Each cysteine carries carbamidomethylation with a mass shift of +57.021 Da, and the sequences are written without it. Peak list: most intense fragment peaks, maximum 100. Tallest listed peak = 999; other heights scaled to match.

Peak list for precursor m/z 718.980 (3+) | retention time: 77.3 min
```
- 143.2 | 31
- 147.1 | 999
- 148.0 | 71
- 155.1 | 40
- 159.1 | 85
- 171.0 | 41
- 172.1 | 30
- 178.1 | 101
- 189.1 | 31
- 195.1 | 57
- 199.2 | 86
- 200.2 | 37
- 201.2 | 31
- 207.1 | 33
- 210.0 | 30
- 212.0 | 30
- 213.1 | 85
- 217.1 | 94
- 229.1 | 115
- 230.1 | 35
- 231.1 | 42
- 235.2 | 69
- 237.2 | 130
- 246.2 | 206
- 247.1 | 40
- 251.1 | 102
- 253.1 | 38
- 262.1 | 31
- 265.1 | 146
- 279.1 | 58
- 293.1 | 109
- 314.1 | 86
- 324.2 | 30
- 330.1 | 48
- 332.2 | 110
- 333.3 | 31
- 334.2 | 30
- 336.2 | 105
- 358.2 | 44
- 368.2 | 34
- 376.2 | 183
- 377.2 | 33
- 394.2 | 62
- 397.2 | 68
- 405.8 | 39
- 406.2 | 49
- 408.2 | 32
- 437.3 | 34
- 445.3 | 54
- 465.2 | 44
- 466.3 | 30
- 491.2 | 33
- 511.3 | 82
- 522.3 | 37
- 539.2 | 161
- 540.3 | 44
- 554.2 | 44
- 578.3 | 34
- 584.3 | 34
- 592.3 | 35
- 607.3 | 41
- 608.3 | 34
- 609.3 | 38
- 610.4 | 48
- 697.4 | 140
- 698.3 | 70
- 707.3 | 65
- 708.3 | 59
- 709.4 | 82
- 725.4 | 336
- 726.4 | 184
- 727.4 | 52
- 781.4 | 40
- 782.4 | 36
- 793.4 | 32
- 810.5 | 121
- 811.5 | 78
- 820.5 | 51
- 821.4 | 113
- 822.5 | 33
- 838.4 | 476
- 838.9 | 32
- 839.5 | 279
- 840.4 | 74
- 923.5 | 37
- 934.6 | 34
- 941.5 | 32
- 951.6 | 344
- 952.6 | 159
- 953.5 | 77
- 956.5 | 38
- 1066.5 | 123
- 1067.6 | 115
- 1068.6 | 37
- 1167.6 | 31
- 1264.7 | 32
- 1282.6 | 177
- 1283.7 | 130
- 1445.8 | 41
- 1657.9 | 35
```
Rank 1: GNDDHWIIDTDYETYAVQ
Match confidence: very strong, 99%
Alternatives: n/a
Modifications: none
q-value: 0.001
Termini: one end was not made by the enzyme
Peak assignments:
147.1,y_1
246.2,y_2
539.2,b_5
725.4,b_6
951.6,b_8
1066.5,b_9
1167.6,b_10
584.3,b_10++
1282.6,b_11
1445.8,b_12
229.1,y_2-NH3
155.1,b_2-NH3
522.3,b_5-NH3
707.3,b_6-H2O
821.4,b_7-NH3
511.3,a_5
697.4,a_6
810.5,a_7
923.5,a_8
838.4,b_7 or b_14++
159.1,W immonium
540.3,b_5 M+1
726.4,b_6 M+1
822.5,b_7-NH3 M+1
952.6,b_8 M+1
1283.7,b_11 M+1

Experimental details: The protease here was trypsin. The spectra were recorded with HCD fragmentation. Fragments were measured at unit resolution, so match them within 0.5 m/z.